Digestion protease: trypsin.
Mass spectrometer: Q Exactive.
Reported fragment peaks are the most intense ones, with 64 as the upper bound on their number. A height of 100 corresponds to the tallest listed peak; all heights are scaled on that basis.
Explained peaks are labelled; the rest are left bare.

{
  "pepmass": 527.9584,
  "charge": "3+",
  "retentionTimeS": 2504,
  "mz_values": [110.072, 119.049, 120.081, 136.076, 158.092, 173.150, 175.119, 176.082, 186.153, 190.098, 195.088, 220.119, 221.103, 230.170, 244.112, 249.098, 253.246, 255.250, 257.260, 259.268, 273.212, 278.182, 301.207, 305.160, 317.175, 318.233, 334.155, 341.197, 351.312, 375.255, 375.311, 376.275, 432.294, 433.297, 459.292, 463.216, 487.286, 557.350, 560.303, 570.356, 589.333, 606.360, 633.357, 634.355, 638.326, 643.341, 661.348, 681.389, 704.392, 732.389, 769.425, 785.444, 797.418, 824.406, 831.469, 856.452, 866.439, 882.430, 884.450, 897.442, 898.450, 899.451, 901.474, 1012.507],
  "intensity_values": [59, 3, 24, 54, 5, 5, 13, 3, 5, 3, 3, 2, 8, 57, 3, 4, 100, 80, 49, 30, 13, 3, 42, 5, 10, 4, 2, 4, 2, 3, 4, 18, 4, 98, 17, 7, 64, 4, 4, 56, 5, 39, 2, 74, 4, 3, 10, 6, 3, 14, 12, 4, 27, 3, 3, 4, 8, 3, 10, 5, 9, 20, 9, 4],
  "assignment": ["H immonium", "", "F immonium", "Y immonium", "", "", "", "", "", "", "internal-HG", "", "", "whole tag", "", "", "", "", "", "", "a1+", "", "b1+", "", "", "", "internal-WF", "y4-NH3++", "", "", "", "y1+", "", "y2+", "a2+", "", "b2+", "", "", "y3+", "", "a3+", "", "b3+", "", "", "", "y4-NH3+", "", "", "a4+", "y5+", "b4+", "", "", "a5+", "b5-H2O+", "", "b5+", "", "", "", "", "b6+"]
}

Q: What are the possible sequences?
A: (+229.16)-AWFYSQHGK(+229.16) [99%]

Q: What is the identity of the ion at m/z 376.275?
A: The peak at m/z 376.275 comes from y1+, that is, the last residue (K), charge 1+.

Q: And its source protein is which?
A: Enoyl reductase (ER) domain-containing protein (KIW84_012628, A0A9D5BI80, Pisum sativum), residues 21 to 29.